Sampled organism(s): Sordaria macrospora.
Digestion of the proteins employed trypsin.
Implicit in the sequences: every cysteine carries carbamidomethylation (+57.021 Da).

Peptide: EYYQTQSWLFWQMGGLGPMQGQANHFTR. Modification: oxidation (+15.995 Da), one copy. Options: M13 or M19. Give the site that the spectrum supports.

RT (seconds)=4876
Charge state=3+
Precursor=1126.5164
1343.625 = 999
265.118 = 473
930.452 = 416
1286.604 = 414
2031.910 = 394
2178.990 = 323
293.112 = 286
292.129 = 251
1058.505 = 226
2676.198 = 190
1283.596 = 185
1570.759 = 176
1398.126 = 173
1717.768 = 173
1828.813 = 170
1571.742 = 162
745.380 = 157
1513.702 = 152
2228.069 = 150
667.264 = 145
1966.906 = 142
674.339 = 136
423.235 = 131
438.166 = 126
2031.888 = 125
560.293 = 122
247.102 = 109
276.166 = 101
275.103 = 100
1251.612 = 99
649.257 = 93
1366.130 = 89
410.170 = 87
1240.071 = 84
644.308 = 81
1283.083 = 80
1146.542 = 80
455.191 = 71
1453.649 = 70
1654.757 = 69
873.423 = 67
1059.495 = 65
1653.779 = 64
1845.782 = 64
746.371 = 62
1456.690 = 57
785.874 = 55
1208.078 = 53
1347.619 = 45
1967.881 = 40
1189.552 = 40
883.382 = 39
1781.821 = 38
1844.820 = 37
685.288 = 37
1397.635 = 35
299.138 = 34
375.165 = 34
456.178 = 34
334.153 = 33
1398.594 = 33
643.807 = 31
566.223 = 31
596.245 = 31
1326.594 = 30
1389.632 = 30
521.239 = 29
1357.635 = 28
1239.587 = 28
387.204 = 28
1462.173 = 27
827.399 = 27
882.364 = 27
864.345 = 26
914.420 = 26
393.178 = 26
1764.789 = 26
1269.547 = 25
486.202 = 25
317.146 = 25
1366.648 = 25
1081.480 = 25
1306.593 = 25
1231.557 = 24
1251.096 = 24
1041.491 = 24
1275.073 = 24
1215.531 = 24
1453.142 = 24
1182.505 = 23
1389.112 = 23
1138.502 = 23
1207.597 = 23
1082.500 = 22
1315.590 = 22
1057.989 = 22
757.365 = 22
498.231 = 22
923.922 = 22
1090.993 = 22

Fits M13, not M19: y11 at 1286.604, y12 at 1343.625 and y15 at 1570.759. The answer is M13, corresponding to EYYQTQSWLFWQM[Oxidation]GGLGPMQGQANHFTR.

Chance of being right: 0.99
Assigned peaks:
276.166 → y2
423.235 → y3
560.293 → y4
674.339 → y5
745.380 → y6
873.423 → y7
930.452 → y8
1058.505 → y9
1189.552 → y10
1286.604 → y11
643.807 → y11++
1343.625 → y12
1456.690 → y13
757.365 → y14++
1570.759 → y15
785.874 → y15++
1717.768 → y16
2031.910 → y18
2178.990 → y19
1146.542 → y20++
1239.587 → y21++
1283.083 → y22++
1397.635 → y24++
293.112 → b2
456.178 → b3
685.288 → b5
1041.491 → y9-NH3
521.239 → y9-NH3++
1326.594 → y12-NH3
1653.779 → y16-CH4SO
1828.813 → y17-NH3
914.420 → y17-H2O++
1081.480 → y19-NH3++
2228.069 → y20-CH4SO
1251.096 → y22-CH4SO++
2676.198 → y23-NH3
1389.112 → y24-NH3++
1453.142 → y25-NH3++
275.103 → b2-H2O
438.166 → b3-H2O
566.223 → b4-H2O
667.264 → b5-H2O
882.364 → b7-H2O
1182.505 → b9-NH3
265.118 → a2
292.129 → internal-YQ
317.146 → internal-TQS
334.153 → internal-FW
375.165 → internal-YQT-H2O
387.204 → internal-SWL
393.178 → internal-YQT
455.191 → internal-YYQ
1283.596 → y22++ isotope
1453.649 → y25-NH3++ isotope